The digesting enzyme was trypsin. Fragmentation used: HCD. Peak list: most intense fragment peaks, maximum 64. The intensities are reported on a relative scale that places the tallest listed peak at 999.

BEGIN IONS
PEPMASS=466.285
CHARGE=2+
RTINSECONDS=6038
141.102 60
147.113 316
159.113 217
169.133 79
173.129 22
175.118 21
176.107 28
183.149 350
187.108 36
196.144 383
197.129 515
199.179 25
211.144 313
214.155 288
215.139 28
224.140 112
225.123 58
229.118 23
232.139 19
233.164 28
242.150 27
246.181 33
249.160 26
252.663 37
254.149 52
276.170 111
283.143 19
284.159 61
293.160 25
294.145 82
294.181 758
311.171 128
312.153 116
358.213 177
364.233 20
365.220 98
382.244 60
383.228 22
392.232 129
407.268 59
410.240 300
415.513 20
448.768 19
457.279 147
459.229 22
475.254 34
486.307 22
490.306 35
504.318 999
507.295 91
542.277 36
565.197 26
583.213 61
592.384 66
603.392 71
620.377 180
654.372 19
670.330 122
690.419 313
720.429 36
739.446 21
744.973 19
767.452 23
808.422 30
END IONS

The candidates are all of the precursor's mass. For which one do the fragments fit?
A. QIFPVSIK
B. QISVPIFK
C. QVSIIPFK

Answer: B

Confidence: very strong, 99%
Assigned peaks:
y1 147.11
int(SV-CO) 159.11
int(VP-CO) 169.13
int(PI-CO) 183.15
int(SV) 187.11
int(VP) 197.13
int(PI) 211.14
a2 214.16
b2-H2O 224.14
b2-NH3 225.12
b2 242.15
y4²⁺ 252.66
y2-H2O 276.17
int(SVP) 284.16
y2 294.18
b3-H2O 311.17
b3-NH3 312.15
int(PIF) 358.21
y3 407.27
b4-H2O 410.24
prec-H2O²⁺ 457.28
y4-H2O 486.31
y4 504.32
b5-H2O 507.30
y5 603.39
b6-H2O 620.38
y6 690.42
b7-H2O 767.45